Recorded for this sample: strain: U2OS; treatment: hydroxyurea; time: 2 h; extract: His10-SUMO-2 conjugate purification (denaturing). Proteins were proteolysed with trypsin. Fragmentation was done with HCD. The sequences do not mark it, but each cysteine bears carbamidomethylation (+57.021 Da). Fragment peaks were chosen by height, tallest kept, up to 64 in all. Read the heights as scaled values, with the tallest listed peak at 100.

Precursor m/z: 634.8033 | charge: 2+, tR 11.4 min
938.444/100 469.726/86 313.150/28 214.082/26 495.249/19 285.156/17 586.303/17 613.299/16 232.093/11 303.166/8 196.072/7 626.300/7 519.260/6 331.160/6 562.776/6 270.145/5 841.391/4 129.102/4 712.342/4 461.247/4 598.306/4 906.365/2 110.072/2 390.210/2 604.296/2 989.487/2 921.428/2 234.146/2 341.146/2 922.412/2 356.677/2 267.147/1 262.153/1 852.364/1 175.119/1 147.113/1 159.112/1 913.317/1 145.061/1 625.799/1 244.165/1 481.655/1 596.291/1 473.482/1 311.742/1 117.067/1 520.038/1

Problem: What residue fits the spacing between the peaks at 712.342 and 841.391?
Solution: Taking the difference yields 129.049, in agreement with glutamate (E), residue mass 129.043.

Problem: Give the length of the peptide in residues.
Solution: 11 residues in total.

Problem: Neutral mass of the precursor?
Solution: The m/z less the proton mass (1.00728), all multiplied by 2, is 1267.592 Da.

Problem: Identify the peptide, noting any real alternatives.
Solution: [Carbamyl]-TSVPENHAQSR
Confidence: 99%

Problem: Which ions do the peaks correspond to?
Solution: y8 (938.444), y8++ (469.726), b3-H2O (313.150), b2-H2O (214.082), b2 (232.093), a3 (303.166), y9++ (519.260), b3 (331.160), y10++ (562.776), y7 (841.391), y6 (712.342), y4 (461.247), y5 (598.306), Imm-H (110.072), y3 (390.210), internal PEN (341.146), y6++ (356.677), y2 (262.153), y1 (175.119), b1 (145.061), precursor-H2O++ (625.799), a1 (117.067)

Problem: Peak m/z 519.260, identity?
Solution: Peak m/z 519.260 -> y9++: the last 9 residues (VPENHAQSR), charge 2+.

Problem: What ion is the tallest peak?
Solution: m/z 938.444 is due to y8, that is, the last 8 residues (PENHAQSR), charge 1+.

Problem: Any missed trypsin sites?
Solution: Count: 0.